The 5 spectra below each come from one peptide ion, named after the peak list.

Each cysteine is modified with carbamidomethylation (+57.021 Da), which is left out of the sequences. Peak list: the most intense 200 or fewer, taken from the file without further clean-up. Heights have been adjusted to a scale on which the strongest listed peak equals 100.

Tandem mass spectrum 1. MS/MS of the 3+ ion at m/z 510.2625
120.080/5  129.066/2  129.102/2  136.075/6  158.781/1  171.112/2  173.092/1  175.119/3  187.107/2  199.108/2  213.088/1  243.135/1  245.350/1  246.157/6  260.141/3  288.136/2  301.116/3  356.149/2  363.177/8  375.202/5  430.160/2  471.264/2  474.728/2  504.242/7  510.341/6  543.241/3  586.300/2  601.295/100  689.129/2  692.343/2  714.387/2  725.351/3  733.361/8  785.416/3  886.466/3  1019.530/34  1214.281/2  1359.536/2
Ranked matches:
- IENDAVTALPEEAR at M+1 (secure, 99%)
Formula: C64H106N18O25; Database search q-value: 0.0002; Organism: Trichoplusia ni
Annotated peaks: 175.119 is y1+, 246.157 is y2+, 375.202 is y3+, 504.242 is y4+, 601.295 is y5+, 714.387 is y6+, 785.416 is y7+, 886.466 is y8+, 586.300 is y11++, 243.135 is b2+, 543.241 is b5+, 725.351 is b7-H2O+, 171.112 is internal AV, 173.092 is internal TA, 301.116 is internal NDA, 356.149 is internal PEE, 430.160 is internal ENDA

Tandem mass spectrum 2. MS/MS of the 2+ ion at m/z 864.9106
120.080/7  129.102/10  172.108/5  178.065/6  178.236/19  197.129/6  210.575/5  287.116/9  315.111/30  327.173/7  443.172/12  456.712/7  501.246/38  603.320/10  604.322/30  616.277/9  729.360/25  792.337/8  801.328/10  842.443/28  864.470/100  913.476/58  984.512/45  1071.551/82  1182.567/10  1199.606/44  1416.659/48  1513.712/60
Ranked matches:
- VDPGCQSAAILDYYR at M+1 (secure, 99%)
Formula: C75H114N20O25S; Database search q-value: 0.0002; Organism: Trichoplusia ni
Annotated peaks: 501.246 is y3+, 616.277 is y4+, 729.360 is y5+, 842.443 is y6+, 913.476 is y7+, 984.512 is y8+, 1071.551 is y9+, 1199.606 is y10+, 1416.659 is y12+, 1513.712 is y13+, 1182.567 is y10-NH3+, 315.111 is internal PGC, 443.172 is internal PGCQ

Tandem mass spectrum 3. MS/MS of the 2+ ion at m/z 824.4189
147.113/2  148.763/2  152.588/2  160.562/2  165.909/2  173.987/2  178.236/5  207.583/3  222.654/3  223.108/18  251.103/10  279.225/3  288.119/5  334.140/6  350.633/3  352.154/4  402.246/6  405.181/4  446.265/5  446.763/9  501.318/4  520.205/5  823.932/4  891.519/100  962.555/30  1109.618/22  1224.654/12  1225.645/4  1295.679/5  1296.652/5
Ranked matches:
- SYTADFAPGHVVGLGR at M+1 (secure, 99%)
Formula: C74H111N21O22; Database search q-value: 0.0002; Organism: Trichoplusia ni
Annotated peaks: 402.246 is y4+, 501.318 is y5+, 891.519 is y9+, 446.265 is y9++, 962.555 is y10+, 1109.618 is y11+, 1224.654 is y12+, 1295.679 is y13+, 251.103 is b2+, 352.154 is b3+, 334.140 is b3-H2O+, 405.181 is b4-H2O+, 520.205 is b5-H2O+, 223.108 is a2+, 288.119 is internal TAD, 446.763 is y9++ iso1

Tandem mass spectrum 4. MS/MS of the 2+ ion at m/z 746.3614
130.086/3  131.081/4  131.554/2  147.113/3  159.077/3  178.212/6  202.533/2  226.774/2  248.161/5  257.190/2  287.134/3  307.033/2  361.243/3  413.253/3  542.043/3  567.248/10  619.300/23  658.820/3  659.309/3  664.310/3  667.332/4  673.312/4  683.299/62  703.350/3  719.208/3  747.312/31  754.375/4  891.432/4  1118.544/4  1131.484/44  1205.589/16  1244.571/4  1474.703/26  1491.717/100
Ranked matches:
- SAQSNLHQQDLTK plus a sodium ion in place of a proton (+21.982 Da), site not determined (probable, 90%)
Annotated peaks: 147.113 is y1+, 248.161 is y2+, 361.243 is y3+, 754.375 is y6+, 891.432 is y7+, 1118.544 is y9+, 1205.589 is y10+, 667.332 is y11++, 159.077 is b2+, 287.134 is b3+, 1131.484 is b10+, 1244.571 is b11+, 673.312 is b12++, 130.086 is y1-NH3+, 658.820 is y11-NH3++, 664.310 is b12-H2O++, 131.081 is a2+, 1491.717 is p+

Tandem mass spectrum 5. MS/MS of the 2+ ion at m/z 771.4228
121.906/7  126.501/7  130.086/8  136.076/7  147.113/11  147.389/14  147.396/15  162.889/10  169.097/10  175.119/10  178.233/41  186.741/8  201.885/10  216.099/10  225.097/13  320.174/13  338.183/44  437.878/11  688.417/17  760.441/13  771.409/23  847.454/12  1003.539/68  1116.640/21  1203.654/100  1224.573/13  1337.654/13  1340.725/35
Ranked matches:
- TVHSLGVEETILSR at M+1 (probable, 90%)
Formula: C66H113N19O23; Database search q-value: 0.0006; Organism: Trichoplusia ni
Annotated peaks: 175.119 is y1+, 847.454 is y7+, 1003.539 is y9+, 1116.640 is y10+, 1203.654 is y11+, 1340.725 is y12+, 338.183 is b3+, 320.174 is b3-H2O+, 225.097 is internal HS

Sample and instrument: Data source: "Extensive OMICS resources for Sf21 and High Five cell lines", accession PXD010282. Species listed for the study: Spodoptera frugiperda and Trichoplusia ni. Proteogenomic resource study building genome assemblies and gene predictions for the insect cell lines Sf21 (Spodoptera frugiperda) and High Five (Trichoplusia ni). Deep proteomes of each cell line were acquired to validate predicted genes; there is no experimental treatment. Protease: trypsin. Where isotope peaks gave a fragment's charge, it was converted to its singly charged m/z.